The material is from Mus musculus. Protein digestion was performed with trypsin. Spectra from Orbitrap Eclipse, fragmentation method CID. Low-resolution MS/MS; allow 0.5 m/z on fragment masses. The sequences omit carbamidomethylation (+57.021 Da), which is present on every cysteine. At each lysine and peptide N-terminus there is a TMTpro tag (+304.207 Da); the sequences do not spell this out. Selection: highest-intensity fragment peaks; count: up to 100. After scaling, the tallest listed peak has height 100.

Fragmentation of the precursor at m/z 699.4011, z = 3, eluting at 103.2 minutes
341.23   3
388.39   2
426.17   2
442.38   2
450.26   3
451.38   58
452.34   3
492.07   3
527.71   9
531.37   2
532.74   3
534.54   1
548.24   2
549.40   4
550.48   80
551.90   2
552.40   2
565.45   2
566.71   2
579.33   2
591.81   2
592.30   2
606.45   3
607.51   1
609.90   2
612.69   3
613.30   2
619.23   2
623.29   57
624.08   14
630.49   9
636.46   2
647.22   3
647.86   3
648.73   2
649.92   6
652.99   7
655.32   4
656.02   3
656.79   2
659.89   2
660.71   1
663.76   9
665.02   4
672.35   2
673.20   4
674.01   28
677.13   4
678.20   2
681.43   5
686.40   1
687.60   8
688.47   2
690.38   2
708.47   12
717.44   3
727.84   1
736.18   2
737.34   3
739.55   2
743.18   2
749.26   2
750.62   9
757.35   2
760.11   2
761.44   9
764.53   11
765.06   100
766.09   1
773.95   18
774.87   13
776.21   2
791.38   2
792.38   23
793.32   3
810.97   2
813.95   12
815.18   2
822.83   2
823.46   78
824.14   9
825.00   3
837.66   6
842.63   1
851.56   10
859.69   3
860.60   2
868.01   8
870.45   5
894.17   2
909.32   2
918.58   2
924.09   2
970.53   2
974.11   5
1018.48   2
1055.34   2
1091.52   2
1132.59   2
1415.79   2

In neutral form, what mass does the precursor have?
M = (m/z − 1.00728) × 3 = 2095.181 Da.

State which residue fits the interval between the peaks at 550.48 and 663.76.
The separation is 113.28, consistent with leucine or isoleucine (L/I) at residue mass 113.08.

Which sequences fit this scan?
EVCVPENITSLVK
Assignment confidence: 99%

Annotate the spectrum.
451.38 y1
452.34 y1 iso1
550.48 y2
623.29 b8(2+)
652.99 y9(2+)
663.76 y3
665.02 b9-18(2+)
674.01 b9(2+)
708.47 b10-18(2+)
717.44 b10(2+)
750.62 y4
764.53 a4
765.06 b11-18(2+)
792.38 b4
793.32 b4 iso1
823.46 b12(2+)
851.56 y5
1018.48 b6
1415.79 b10-18

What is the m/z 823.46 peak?
m/z 823.46 is identified as b12(2+), representing the first 12 residues (EVCVPENITSLV), charge 2+.

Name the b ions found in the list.
b4, b6, b8, b9, b10 and b12.

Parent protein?
ABC-type organic anion transporter ABCA8B (Abca8b, Q8K440), residues 717 to 729.